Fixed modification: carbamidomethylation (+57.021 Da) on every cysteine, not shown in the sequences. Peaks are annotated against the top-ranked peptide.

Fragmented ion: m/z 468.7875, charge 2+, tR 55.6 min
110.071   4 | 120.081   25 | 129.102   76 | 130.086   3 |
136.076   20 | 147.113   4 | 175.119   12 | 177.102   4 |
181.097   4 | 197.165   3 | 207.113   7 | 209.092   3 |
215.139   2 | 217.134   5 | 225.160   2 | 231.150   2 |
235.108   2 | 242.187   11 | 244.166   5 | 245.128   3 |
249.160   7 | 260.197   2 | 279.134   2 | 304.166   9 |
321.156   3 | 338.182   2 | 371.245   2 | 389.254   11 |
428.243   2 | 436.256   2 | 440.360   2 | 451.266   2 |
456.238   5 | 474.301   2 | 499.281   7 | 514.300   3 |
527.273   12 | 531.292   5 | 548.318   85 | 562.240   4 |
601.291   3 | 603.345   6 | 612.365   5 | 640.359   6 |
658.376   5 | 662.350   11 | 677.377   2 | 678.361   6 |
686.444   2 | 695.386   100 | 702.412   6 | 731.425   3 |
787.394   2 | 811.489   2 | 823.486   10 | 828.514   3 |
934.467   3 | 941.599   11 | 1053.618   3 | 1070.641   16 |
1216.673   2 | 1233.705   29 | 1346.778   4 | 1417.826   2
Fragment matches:
m/z 695.386: y5
m/z 548.318: y4
m/z 120.081: imm. F
m/z 136.076: imm. Y
m/z 175.119: y1
m/z 389.254: b3
m/z 242.187: b2
m/z 823.486: y6
m/z 678.361: y5-17
m/z 217.134: int(FP-28)
m/z 531.292: y4-17
m/z 245.128: int(FP)
m/z 321.156: y2-17
m/z 451.266: y3
m/z 371.245: b3-18
m/z 225.160: b2-17
m/z 338.182: y2
Putative peptide: LKFPLYR [secure, 99%]
Modified residues: none
Chemical formula: C47H73N11O9
Calculated mass: 935.5593 Da
Mass error: +1.3 ppm
Matched intensity: 50%
Bond coverage: 6 of 6
Precursor neutral mass: 935.560 Da
Another precursor seems to contribute: RPMAAIYEIIRQQKR (4+, m/z 469.02): b4 456.238, b5 527.273, b6 640.359, y6 828.514, y7 941.599, y8 1070.641, y9 1233.705, y11 1417.826

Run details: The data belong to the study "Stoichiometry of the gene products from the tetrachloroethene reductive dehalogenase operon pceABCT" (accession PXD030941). The protease here was trypsin. Analysis was carried out on Orbitrap Exploris 480.